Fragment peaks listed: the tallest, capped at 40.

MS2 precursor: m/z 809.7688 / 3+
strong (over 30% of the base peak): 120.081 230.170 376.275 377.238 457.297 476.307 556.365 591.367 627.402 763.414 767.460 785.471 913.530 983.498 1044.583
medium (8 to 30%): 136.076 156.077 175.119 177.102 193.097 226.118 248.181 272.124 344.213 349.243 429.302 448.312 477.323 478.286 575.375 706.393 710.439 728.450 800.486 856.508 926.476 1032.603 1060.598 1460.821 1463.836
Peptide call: [+229.1629]-NIVATGAGFVDGLGYGDNTK[+229.1629] [99%]
Calculated mass: 2426.2847 Da; Precursor mass error: -0.1 ppm; Intensity explained: 76%; Bond coverage: 16 of 19; Order not shown by the fragments: V10-L13
Interpreted peaks: immonium F 120.081, immonium Y 136.076, intact tag 230.170, internal-VDG 272.124, b1 344.213, y1 376.275, a2 429.302, b2 457.297, y2 477.323, b3 556.365, y3 591.367, b4 627.402, y4 706.393, b5-H2O 710.439, b5 728.450, y5 763.414, b6-H2O 767.460, b6 785.471, b7 856.508, b8 913.530, y6 926.476, y7 983.498, a9 1032.603, b9 1060.598

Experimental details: Sample conditions: organism: Eulimnogammarus verrucosus; material: whole body; setting: lake littoral, field collected. Digestion of the proteins employed trypsin. MS/MS acquired on Q Exactive HF. The peak lists were processed by MaxQuant, which moves fragments of known charge to their 1+ m/z.